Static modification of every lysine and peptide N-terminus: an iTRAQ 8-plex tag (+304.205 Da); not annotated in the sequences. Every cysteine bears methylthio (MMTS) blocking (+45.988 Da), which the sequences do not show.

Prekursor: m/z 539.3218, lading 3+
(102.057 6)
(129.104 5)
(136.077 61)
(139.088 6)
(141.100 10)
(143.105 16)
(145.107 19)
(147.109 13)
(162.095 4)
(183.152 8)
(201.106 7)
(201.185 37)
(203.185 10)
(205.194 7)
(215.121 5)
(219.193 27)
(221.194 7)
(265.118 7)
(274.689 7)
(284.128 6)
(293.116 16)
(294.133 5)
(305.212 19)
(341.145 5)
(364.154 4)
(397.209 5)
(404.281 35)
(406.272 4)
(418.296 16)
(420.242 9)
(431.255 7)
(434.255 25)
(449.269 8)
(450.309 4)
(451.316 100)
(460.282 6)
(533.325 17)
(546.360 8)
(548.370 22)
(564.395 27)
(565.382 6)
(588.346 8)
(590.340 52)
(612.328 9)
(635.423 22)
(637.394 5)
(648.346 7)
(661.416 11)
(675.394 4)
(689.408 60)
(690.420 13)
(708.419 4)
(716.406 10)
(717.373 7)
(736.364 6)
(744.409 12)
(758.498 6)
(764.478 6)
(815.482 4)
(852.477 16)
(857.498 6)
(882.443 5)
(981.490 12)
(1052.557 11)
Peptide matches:
  EVGVYEALK	99%
Modified residues: only the fixed ones
Species: Homo sapiens
Precursor neutral mass: 1614.944 Da
Labelled peaks:
m/z 136.077: Y immonium
m/z 305.212: tag ion
m/z 434.255: b1
m/z 451.316: y1
m/z 533.325: b2
m/z 564.395: y2
m/z 590.340: b3
m/z 661.416: a4
m/z 689.408: b4
m/z 764.478: y4
m/z 852.477: b5
m/z 1052.557: b7

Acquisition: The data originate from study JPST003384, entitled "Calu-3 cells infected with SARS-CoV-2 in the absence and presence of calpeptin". Organism(s): Homo sapiens. Peptides were produced with trypsin as the protease. These spectra were measured on TripleTOF 5600.